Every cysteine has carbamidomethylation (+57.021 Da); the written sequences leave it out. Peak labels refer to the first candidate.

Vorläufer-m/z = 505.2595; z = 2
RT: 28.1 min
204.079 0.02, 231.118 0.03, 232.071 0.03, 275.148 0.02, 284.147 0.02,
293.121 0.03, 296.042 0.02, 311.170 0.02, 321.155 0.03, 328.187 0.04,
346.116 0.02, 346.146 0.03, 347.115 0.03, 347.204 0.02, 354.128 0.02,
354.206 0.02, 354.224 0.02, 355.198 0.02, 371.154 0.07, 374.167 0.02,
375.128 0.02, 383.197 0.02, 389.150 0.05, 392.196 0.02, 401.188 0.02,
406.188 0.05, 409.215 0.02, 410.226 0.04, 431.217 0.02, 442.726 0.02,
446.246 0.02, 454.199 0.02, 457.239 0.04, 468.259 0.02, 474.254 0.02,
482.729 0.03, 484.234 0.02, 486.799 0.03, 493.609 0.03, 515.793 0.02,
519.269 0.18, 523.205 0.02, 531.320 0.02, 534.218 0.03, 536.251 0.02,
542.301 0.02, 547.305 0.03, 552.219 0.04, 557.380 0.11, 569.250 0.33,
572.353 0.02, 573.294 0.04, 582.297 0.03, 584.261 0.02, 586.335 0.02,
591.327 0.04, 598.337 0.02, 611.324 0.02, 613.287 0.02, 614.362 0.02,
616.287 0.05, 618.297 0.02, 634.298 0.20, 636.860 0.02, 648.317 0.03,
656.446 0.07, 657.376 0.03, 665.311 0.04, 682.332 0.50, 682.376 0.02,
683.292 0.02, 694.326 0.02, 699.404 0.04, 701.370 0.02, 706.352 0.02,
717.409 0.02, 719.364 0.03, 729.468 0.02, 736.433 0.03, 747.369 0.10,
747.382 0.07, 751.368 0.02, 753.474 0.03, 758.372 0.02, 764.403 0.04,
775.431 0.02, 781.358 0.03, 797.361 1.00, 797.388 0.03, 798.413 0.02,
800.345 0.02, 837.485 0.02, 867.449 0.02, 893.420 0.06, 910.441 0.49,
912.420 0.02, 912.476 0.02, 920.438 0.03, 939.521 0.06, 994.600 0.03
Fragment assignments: y2-NH3 (321.155); b3 (328.187); internal DIC (389.150); y3-NH3 (392.196); y3 (409.215); y4-NH3 (552.219); y4 (569.250); y5-NH3 (665.311); y5 (682.332); y6 (797.361); y7-NH3 (893.420); y7 (910.441)
Proposed peptides:
#1 VLDICARY (confident)
Elemental formula: C44H72N12O13S
Calculated mass: 1008.5063 Da
Error: -1.8 ppm
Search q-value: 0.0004
Protein: Serine hydroxymethyltransferase (glyA, Q8XA55)
Specificity: one end was not made by the enzyme

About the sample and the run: Species listed for the study: Saccharomyces cerevisiae and Escherichia coli str. K-12 substr. W3110. Sample conditions: extract: newly synthesised protein eluate (amino acid-blocked streptavidin beads). Proteins were proteolysed with trypsin. For these measurements the instrument was Bruker Daltonics timsTOF series.